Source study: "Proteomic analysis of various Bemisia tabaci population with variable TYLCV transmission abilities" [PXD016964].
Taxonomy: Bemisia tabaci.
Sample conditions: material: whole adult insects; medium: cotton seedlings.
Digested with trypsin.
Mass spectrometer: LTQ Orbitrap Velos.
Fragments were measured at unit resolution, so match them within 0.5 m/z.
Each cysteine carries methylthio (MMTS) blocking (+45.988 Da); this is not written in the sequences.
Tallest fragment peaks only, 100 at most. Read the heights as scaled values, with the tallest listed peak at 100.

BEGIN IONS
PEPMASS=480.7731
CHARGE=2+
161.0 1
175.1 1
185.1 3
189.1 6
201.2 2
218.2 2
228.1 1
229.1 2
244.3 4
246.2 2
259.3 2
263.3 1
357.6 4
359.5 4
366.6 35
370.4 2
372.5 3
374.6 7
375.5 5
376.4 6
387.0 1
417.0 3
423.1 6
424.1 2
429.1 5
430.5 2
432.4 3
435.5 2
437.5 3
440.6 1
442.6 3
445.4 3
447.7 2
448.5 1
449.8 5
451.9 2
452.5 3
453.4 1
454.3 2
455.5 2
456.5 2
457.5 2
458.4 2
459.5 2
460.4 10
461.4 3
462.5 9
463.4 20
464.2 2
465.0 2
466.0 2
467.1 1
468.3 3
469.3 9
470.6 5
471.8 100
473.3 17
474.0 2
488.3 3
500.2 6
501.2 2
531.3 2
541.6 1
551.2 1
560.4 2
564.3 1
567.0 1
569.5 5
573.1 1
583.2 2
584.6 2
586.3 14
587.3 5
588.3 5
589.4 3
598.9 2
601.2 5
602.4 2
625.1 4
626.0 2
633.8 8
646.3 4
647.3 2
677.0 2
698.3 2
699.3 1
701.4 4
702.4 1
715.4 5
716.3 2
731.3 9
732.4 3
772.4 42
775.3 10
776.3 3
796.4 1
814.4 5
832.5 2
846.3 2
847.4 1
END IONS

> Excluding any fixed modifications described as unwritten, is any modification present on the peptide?
No, none to report.

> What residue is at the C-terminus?
That is lysine (K).

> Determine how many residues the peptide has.
It contains 9 residues.

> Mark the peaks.
y4 473.3 | y5 +I 586.3 | y7 +GE 772.4 | b2 +ST 189.1 | b5 +GEI 488.3 | b8 +VQV 814.4 | p-H2O(2+) 471.8

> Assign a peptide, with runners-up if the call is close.
STGEIVQVK
Confidence: 99%
Other contenders: none in contention

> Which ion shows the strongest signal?
m/z 471.8 = p-H2O(2+); the whole peptide after loss of water.